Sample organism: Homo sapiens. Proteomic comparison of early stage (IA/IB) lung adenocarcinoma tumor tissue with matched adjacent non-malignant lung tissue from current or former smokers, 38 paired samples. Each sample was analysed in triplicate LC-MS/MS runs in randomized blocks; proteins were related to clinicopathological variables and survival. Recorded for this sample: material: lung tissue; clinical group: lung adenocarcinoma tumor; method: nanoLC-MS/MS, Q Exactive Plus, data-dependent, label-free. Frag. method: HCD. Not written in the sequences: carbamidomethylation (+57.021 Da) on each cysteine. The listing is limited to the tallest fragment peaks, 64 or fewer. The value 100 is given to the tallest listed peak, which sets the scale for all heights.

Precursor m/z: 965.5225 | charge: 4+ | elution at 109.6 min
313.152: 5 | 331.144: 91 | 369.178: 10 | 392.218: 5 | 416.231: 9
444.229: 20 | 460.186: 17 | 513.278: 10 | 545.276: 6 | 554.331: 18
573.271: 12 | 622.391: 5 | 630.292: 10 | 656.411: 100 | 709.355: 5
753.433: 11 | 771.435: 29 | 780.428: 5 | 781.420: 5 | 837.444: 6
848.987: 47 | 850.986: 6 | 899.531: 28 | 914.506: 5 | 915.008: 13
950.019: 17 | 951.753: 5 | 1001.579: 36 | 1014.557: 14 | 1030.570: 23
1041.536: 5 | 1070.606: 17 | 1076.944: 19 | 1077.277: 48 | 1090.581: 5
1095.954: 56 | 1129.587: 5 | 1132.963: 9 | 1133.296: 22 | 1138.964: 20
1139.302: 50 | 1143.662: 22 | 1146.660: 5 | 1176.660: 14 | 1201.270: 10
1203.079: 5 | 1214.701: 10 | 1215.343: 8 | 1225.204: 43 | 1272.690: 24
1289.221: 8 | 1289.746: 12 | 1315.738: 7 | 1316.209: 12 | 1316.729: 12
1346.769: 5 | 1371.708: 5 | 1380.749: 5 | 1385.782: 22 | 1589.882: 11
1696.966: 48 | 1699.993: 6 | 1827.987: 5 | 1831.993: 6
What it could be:
1. GCILEGPEPSQLKPLVIQAMPTLIELMKDPSVVVR as its M+1 isotope	50%
2. GCILEGPEPSQ[+0.9840]LKPLVIQAMPTLIELMKDPSVVVR	35%
3. GCILEGPEPSQLKPLVIQ[+0.9840]AMPTLIELMKDPSVVVR	5%
Source protein: Importin subunit beta-1 (KPNB1, Q14974) | Taxon: Homo sapiens
Identified fragments for the leading candidate:
313.152: 5 [internal PSQ] | 331.144: 91 [b3] | 369.178: 10 [none] | 392.218: 5 [none] | 416.231: 9 [a4]
444.229: 20 [b4] | 460.186: 17 [none] | 513.278: 10 [none] | 545.276: 6 [a5] | 554.331: 18 [internal PSQLK]
573.271: 12 [b5] | 622.391: 5 [internal PLVIQA] | 630.292: 10 [b6] | 656.411: 100 [y6] | 709.355: 5 [none]
753.433: 11 [y7-H2O] | 771.435: 29 [y7] | 780.428: 5 [none] | 781.420: 5 [none] | 837.444: 6 [none]
848.987: 47 [y15 2+] | 850.986: 6 [none] | 899.531: 28 [y8] | 914.506: 5 [y16 2+] | 915.008: 13 [y16 2+ isotope]
950.019: 17 [y17 2+] | 951.753: 5 [none] | 1001.579: 36 [y27 3+] | 1014.557: 14 [none] | 1030.570: 23 [y9]
1041.536: 5 [none] | 1070.606: 17 [y19 2+] | 1076.944: 19 [y29 3+] | 1077.277: 48 [y29 3+ isotope] | 1090.581: 5 [none]
1095.954: 56 [y30 3+] | 1129.587: 5 [b31 3+] | 1132.963: 9 [none] | 1133.296: 22 [none] | 1138.964: 20 [y31 3+]
1139.302: 50 [y31 3+ isotope] | 1143.662: 22 [y10] | 1146.660: 5 [none] | 1176.660: 14 [y21 2+] | 1201.270: 10 [none]
1203.079: 5 [none] | 1214.701: 10 [none] | 1215.343: 8 [none] | 1225.204: 43 [y22 2+] | 1272.690: 24 [y11]
1289.221: 8 [none] | 1289.746: 12 [none] | 1315.738: 7 [none] | 1316.209: 12 [none] | 1316.729: 12 [none]
1346.769: 5 [none] | 1371.708: 5 [none] | 1380.749: 5 [none] | 1385.782: 22 [y12] | 1589.882: 11 [none]
1696.966: 48 [y15] | 1699.993: 6 [none] | 1827.987: 5 [y16] | 1831.993: 6 [b17]